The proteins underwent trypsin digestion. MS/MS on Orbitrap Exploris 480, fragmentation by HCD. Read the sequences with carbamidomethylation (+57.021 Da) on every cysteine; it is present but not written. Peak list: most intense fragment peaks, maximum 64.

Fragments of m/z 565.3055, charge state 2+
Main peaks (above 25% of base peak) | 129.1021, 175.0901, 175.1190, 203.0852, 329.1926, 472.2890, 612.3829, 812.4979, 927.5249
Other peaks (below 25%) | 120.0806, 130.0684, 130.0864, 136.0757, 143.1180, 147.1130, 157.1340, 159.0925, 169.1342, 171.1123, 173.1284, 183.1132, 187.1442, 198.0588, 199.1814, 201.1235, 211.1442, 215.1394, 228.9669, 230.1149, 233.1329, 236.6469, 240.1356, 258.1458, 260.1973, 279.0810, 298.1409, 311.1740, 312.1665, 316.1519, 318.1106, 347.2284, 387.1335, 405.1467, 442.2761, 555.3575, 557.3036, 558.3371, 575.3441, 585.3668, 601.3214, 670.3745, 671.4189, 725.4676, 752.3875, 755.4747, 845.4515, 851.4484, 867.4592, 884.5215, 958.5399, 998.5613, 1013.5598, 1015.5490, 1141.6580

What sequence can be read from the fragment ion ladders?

The uncharged mass of the precursor at m/z 565.3055 (2+) is 1128.596 Da.

y-ion series, C-terminus onward, starting at 19.018 (water plus a proton):
y1 175.1190: +156.1012 = R
y3 329.1926: +154.0736 = tentatively G + P, order unknown
y4 442.2761: +113.0835 = L/I
y5 555.3575: +113.0814 = L/I
y6 612.3829: +57.0254 = G
y7 725.4676: +113.0847 = L/I
y8 812.4979: +87.0303 = S
y9 927.5249: +115.0270 = D
y10 998.5613: +71.0364 = A
From the final y ion to the whole peptide (MH+): 131.04 = M

From a start of one proton (1.007), the b ions read from the N-terminal end:
b2 203.0852: +202.0779 = tentatively A + M, or D + S, or T + T, order unknown
b3 318.1106: +115.0254 = D
b4 405.1467: +87.0361 = S

Putting the steps together: MADSLGLL[154.0736]R. This is not a full sequence. Mass does not tell L from I, so L stands for either.

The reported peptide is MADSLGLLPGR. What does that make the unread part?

Gap 154.0736 -> PG (154.074)
Total: 1128.596 Da calculated, 1128.596 Da from the precursor.

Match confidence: very high
Marked peaks: 175.1190 y1 | 329.1926 y3 | 442.2761 y4 | 555.3575 y5 | 612.3829 y6 | 725.4676 y7 | 812.4979 y8 | 927.5249 y9 | 998.5613 y10 | 203.0852 b2 | 318.1106 b3 | 405.1467 b4 | 312.1665 y3-NH3 | 387.1335 b4-H2O | 175.0901 a2 | 143.1180 int(LG-CO) | 171.1123 int(LG) | 173.1284 int(SL-CO) | 183.1132 int(SL-H2O) | 201.1235 int(SL) | 211.1442 int(LP) | 240.1356 int(SLG-H2O) | 258.1458 int(SLG) | 298.1409 int(DSL-H2O) | 316.1519 int(DSL)